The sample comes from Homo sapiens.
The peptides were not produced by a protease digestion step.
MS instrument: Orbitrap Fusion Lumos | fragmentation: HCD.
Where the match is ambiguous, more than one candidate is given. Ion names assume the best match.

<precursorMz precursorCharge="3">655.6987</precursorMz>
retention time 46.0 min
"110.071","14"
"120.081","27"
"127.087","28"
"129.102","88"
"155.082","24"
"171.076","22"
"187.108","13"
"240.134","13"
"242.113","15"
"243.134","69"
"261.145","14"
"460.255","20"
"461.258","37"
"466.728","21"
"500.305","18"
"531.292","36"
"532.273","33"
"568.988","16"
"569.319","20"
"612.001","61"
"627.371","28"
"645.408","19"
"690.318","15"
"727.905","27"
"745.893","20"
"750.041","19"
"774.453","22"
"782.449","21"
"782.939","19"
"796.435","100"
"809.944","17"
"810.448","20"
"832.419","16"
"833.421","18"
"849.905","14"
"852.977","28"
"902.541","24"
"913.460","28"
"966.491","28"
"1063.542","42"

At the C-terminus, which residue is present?
Leucine or isoleucine, i.e. L/I.

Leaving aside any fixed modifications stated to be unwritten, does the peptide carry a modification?
None to report.

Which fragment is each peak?
- 261.145: y(2) +EL
- 966.491: y(8)
- 1063.542: y(9) +P
- 532.273: y(9)^2
- 745.893: y(13)^2
- 809.944: y(14)^2 +K
- 645.408: b(6)
- 774.453: b(7) +E
- 902.541: b(8) +K
- 500.305: b(9)^2 +P
- 727.905: b(13)^2
- 796.435: b(14)^2 +H
- 852.977: b(15)^2 +I
- 243.134: y(2)-H2O
- 690.318: int. PPQTEH
- 110.071: imm. H
- 120.081: imm. F
- 810.448: y(14)^2 M+1

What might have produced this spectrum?
FAKKAVEKPPQTEHIEL
Assignment confidence: 99%

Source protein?
Liver carboxylesterase 1 (CES1, P23141), residues 551 to 567.